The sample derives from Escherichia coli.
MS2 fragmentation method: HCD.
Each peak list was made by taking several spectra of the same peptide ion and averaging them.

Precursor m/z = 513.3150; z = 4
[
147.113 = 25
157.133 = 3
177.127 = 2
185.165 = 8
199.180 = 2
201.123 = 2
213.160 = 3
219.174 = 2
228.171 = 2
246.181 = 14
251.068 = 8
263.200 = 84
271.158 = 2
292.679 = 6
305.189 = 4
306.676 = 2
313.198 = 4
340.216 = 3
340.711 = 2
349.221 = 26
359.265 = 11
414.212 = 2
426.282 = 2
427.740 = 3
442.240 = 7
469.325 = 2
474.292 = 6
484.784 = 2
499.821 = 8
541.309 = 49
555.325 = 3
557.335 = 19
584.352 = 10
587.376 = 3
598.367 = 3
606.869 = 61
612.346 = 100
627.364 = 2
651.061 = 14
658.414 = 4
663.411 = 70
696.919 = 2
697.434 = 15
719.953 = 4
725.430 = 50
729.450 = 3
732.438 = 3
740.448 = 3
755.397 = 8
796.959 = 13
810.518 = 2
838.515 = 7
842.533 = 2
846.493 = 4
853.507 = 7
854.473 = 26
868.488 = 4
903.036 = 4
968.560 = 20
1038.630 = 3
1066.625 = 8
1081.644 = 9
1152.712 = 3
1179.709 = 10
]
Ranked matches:
- VGRIDAILVDRLAALDLVK	firm
Modified residues: none
Calculated monoisotopic mass: 2049.2310 Da
Bonds covered: 17 of 18
Protein: L-cystine-binding protein TcyJ (tcyJ, P0AEM9)
Labelled peaks: y1 = 147.11, y2 = 246.18, y3 = 359.27, y4 = 474.29, y5 = 587.38, y6 = 658.41, y7 = 729.45, y8 = 842.53, y9^2 = 499.82, y10^2 = 557.34, y11^2 = 606.87, y12^2 = 663.41, y13^2 = 719.95, y18^3 = 651.06, b3 = 313.20, b4 = 426.28, b5 = 541.31, b5^2 = 271.16, b6 = 612.35, b6^2 = 306.68, b7 = 725.43, b8 = 838.52, b13^2 = 696.92, b14^2 = 732.44, b16^2 = 846.49, b17^2 = 903.04, y2-H2O = 228.17, a6 = 584.35, a7 = 697.43, a8 = 810.52, internal LV-CO = 185.17, internal LV = 213.16, internal GRID = 442.24